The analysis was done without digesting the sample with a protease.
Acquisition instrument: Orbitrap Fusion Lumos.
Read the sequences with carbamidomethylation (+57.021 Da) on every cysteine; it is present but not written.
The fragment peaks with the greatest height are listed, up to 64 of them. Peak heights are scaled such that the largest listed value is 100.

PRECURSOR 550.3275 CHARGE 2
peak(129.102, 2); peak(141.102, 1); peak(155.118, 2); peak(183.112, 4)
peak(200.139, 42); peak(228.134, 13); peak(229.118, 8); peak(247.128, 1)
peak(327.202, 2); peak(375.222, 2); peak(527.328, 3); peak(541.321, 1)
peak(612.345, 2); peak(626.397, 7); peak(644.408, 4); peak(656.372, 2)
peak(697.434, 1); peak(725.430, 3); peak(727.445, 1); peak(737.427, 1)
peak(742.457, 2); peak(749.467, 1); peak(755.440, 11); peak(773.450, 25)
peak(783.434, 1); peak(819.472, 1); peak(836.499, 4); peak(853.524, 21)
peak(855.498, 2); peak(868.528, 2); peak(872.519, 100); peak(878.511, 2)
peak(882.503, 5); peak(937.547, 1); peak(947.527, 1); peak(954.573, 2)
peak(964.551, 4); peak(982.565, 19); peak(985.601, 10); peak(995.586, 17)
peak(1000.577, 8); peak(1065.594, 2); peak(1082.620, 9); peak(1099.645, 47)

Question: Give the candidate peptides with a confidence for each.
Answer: NIVERLKEV (99%)

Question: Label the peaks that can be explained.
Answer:
- 200.139: a_2
- 228.134: b_2
- 229.118: y_2-H2O
- 247.128: y_2
- 327.202: b_3
- 375.222: y_3
- 527.328: ERLK internal
- 541.321: precursor-H2O++
- 612.345: b_5
- 626.397: y_5-H2O
- 644.408: y_5
- 697.434: a_6
- 725.430: b_6
- 755.440: y_6-H2O
- 773.450: y_6
- 836.499: b_7-NH3
- 853.524: b_7
- 855.498: y_7-NH3
- 872.519: y_7
- 954.573: a_8
- 964.551: b_8-H2O
- 982.565: b_8
- 985.601: y_8
- 1099.645: precursor

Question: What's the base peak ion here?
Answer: The peak at m/z 872.519 is the ion y_7, which here means the last 7 residues (VERLKEV), charge 1+.

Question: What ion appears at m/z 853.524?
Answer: Ion: b_7. m/z: 853.524. Corresponds to the first 7 residues (NIVERLK), charge 1+.

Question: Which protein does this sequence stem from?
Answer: E3 ubiquitin-protein ligase TRIM34 (TRIM34, Q9BYJ4, Homo sapiens), residues 76 to 84.